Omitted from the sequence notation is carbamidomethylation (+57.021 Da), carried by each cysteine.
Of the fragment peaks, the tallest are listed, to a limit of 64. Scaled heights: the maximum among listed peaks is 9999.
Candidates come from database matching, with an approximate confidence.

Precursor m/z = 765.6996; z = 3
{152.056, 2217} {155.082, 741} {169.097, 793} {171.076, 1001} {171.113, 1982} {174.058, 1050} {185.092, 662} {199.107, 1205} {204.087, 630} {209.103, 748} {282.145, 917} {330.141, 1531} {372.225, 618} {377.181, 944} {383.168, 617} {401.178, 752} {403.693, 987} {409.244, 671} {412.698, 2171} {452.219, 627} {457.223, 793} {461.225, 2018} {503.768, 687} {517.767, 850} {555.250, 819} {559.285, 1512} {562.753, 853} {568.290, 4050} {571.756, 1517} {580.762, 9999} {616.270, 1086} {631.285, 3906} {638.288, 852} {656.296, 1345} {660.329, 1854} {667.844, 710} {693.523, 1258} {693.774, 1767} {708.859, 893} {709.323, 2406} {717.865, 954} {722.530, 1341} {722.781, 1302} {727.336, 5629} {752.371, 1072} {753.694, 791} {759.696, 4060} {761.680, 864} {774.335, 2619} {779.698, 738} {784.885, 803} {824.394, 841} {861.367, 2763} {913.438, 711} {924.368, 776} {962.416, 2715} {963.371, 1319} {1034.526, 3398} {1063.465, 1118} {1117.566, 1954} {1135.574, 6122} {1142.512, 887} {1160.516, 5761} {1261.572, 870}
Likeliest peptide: ATGSTHTAPPITPTTSGTSQAHSS
Certainty: 0.99
Modifications: none
Chemical formula: C94H151N29O38
Calculated monoisotopic mass: 2294.0775 Da
Backbone bonds with an ion: 14 of 23
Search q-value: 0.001
Measured neutral mass: 2294.077 Da
Termini: one end was not made by the enzyme
Residues the ladder does not order: A1-H6, G17-T18, S19-Q20, H22-S24
Matched peaks: b2-H2O at 155.082 | internal-AP at 169.097 | internal-TP-CO at 171.113 | internal-TP at 199.107 | internal-AH at 209.103 | y3 at 330.141 | y4-H2O at 383.168 | y4 at 401.178 | b9-H2O^2+ at 403.693 | internal-PPIT at 409.244 | b9^2+ at 412.698 | b10-H2O^2+ at 452.219 | b10^2+ at 461.225 | b11^2+ at 517.767 | b6 at 555.250 | b12-H2O^2+ at 559.285 | b12^2+ at 568.290 | y12-H2O^2+ at 571.756 | y12^2+ at 580.762 | y6 at 616.270 | y13^2+ at 631.285 | b7-H2O at 638.288 | b7 at 656.296 | b15-H2O^2+ at 708.859 | b8-H2O at 709.323 | b15^2+ at 717.865 | b8 at 727.336 | b16-H2O^2+ at 752.371 | p-H2O^3+ at 759.696 | y8 at 774.335 | y16^2+ at 784.885 | b9 at 824.394 | y9 at 861.367 | y10 at 962.416 | b11 at 1034.526 | y11 at 1063.465 | b12-H2O at 1117.566 | b12 at 1135.574 | y12-H2O at 1142.512 | y12 at 1160.516 | y13 at 1261.572

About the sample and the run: The digesting enzyme was trypsin. Peptide fragmentation: HCD.